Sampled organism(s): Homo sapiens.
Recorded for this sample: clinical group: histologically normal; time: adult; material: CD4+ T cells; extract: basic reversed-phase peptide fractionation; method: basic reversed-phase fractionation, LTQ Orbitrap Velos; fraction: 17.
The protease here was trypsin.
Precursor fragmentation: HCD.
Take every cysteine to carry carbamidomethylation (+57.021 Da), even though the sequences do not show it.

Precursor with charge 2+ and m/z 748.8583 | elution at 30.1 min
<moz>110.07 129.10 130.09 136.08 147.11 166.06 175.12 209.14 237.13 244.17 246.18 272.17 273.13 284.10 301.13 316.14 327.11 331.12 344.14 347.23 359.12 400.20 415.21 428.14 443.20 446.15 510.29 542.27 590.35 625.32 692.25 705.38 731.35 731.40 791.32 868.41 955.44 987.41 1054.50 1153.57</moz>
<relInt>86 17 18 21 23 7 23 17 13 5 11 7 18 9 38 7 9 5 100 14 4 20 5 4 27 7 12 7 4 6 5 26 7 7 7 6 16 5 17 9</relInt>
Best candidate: (+43.01)-YHVVSGADDYTVK
Posterior probability: 99%
Mods: carbamylation on the N-terminus | Formula: C66H97N17O23 | Calculated mass: 1495.6943 Da | Precursor error: +5.2 ppm | Explained intensity: 69% | Bond coverage: 9 of 12 | Source protein: U3 small nucleolar RNA-associated protein 15 homolog (UTP15, Q8TED0) | Organism: Homo sapiens | Observed mass: 1495.702 Da
Ions assigned: 110.07 imm H | 129.10 y1-H2O | 130.09 y1-NH3 | 136.08 imm Y | 147.11 y1 | 209.14 internal HV-CO | 237.13 internal HV | 246.18 y2 | 316.14 a2 | 331.12 internal SGAD | 344.14 b2 | 347.23 y3 | 359.12 internal GADD | 415.21 a3 | 443.20 b3 | 510.29 y4 | 542.27 b4 | 625.32 y5 | 868.41 y8 | 955.44 y9 | 987.41 b9 | 1054.50 y10 | 1153.57 y11